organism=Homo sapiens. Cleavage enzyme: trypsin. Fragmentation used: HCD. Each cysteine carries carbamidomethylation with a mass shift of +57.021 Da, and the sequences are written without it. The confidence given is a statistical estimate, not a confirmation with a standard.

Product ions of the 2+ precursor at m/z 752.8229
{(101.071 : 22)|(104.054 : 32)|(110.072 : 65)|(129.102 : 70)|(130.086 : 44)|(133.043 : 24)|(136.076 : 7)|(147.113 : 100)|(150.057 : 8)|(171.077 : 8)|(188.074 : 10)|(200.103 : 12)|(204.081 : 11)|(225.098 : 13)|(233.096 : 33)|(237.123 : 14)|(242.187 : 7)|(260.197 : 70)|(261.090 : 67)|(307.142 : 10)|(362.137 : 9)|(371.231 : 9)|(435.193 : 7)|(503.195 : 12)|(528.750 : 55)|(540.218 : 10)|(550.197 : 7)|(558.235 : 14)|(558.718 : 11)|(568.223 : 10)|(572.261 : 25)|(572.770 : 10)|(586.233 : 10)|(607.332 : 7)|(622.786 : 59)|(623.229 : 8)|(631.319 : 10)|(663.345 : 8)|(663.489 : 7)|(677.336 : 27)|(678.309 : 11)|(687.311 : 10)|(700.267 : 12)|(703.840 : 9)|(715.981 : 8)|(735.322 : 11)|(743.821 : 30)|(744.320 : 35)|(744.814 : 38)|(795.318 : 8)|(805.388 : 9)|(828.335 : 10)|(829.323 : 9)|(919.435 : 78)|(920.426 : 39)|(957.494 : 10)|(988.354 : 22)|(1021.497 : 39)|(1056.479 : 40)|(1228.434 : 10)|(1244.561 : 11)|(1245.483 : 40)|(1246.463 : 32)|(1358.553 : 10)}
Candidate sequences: {"METSHNQCQELK": "90%"}
PTMs: only the fixed ones | Theoretical neutral mass: 1503.6446 Da | Share of listed intensity explained: 76% | Cleavages seen: 11 of 11 | From protein: CAP-Gly domain-containing linker protein 1 (CLIP1, P30622) | Protein positions: 1015-1026 | Observed mass: 1503.631 Da | Stretches of unproven order: none
What each peak is:
147.113 → y1
260.197 → y2
677.336 → y5
805.388 → y6
919.435 → y7
1056.479 → y8
528.750 → y8++
572.261 → y9++
1244.561 → y10
622.786 → y10++
687.311 → y11++
261.090 → b2
362.137 → b3
586.233 → b5
700.267 → b6
828.335 → b7
988.354 → b8
558.718 → b9++
1245.483 → b10
623.229 → b10++
1358.553 → b11
129.102 → y1-H2O
130.086 → y1-NH3
242.187 → y2-H2O
371.231 → y3-H2O
678.309 → y11-H2O++
568.223 → b5-H2O
550.197 → b9-NH3++
1228.434 → b10-NH3
233.096 → a2
558.235 → a5
743.821 → parent-H2O++
744.320 → parent-NH3++
225.098 → internal SH
101.071 → immonium Q
104.054 → immonium M
110.072 → immonium H
133.043 → immonium C(cam)